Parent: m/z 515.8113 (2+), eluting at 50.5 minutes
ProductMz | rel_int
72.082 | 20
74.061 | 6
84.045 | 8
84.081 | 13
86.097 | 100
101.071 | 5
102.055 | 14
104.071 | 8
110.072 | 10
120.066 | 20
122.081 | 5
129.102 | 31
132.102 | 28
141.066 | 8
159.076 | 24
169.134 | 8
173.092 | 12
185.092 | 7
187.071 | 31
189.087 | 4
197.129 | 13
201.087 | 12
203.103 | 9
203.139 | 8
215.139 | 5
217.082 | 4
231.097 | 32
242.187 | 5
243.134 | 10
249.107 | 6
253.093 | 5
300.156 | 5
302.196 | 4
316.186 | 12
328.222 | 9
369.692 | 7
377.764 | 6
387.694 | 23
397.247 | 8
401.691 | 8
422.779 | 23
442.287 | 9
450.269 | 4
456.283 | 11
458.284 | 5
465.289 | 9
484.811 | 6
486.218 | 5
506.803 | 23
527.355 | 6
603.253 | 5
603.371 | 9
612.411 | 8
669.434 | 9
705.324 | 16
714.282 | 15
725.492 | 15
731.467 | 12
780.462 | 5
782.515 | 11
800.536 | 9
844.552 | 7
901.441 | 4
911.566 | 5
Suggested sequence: GELKKLLET
Conf.: high, 99%
Modifications: none | Formula: C46H83N11O15 | Monoisotopic mass: 1029.6070 Da | Error: +1.0 ppm | Source protein: Cullin-1 (CUL1, Q13616) | Location: 334-342 | Protein's organism: Homo sapiens | Order taken from the database: G1-E2, K5-L6
Peak labels:
m/z 86.097: immonium L/I
m/z 231.097: y2-H2O
m/z 187.071: b2
m/z 159.076: a2
m/z 422.779: y7++
m/z 506.803: prec-H2O++
m/z 120.066: y1
m/z 102.055: y1-H2O
m/z 84.081: immonium K-NH3
m/z 731.467: y6
m/z 782.515: b7
m/z 456.283: b8++
m/z 243.134: int(EL)
m/z 669.434: b6
m/z 603.371: y5
m/z 84.045: immonium E-H2O
m/z 844.552: y7
m/z 74.061: immonium T
m/z 249.107: y2
m/z 215.139: int(EL-CO)
m/z 911.566: b8
m/z 242.187: int(LK)
m/z 300.156: b3

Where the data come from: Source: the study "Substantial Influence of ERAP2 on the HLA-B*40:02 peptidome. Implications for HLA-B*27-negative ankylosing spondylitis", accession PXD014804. The sample comes from Homo sapiens. The study asks how the aminopeptidase ERAP2 shapes the peptide repertoire presented by HLA-B*40:02, an MHC class I allele linked to ankylosing spondylitis. HLA-B*40:02-bound peptides from wild-type and CRISPR ERAP2-knockout C1R-B*40:02 transfectant cells were compared by label-free quantitative LC-MS/MS, with three independent preparations per cell line. The sample: strain: HMy2.C1R transfected with HLA-B*40:02; material: B lymphoblastoid cells; extract: HLA class I-bound peptides (W6/32 immunoaffinity, acid elution). The spectra come from peptides that were not subjected to protease digestion. Setup: Q Exactive, HCD.